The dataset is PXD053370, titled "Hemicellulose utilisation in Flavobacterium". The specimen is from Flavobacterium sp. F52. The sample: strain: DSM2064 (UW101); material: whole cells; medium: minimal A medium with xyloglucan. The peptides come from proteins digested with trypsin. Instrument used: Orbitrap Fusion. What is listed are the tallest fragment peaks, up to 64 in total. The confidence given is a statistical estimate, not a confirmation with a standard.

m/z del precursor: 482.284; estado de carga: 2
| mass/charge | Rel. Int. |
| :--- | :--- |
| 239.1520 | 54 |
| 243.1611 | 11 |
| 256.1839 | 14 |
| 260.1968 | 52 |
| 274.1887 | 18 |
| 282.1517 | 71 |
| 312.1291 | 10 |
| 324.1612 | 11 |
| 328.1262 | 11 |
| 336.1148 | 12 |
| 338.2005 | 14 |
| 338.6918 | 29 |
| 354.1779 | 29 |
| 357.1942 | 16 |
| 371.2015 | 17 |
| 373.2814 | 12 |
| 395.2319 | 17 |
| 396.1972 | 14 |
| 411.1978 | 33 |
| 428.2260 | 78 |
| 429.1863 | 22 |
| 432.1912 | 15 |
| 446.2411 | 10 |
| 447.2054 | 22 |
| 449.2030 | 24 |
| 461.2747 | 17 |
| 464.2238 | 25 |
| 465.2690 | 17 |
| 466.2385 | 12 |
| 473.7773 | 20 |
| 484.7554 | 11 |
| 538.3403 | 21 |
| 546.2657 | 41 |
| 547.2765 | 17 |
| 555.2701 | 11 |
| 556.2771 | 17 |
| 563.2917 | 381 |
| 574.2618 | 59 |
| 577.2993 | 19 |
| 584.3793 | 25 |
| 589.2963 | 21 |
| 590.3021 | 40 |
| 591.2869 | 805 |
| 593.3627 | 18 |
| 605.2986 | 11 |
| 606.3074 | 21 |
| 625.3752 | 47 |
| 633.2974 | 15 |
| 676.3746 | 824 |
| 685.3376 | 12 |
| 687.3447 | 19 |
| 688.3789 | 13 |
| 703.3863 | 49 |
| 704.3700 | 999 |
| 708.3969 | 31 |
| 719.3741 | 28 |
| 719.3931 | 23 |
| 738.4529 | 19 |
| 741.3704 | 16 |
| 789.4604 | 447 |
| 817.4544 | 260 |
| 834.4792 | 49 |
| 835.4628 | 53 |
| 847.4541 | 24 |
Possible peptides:
1. VRDGYLLK | 99%
Modifications: none
Formula: C44H74N12O12
Calculated monoisotopic mass: 962.5549 Da
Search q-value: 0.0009
Neutral mass: 962.553 Da
Stretches of unproven order: V1-R2
Labelled peaks: 704.3700 b6, 676.3746 a6, 591.2869 b5, 789.4604 a7, 563.2917 a5, 817.4544 b7, 428.2260 b4, 574.2618 b5-NH3, 239.1520 b2-NH3, 260.1968 y2, 411.1978 b4-NH3, 708.3969 y6, 354.1779 b3-NH3, 847.4541 y7-NH3, 449.2030 int DGYL, 473.7773 parent-NH3++, 687.3447 b6-NH3, 593.3627 y5, 371.2015 b3, 373.2814 y3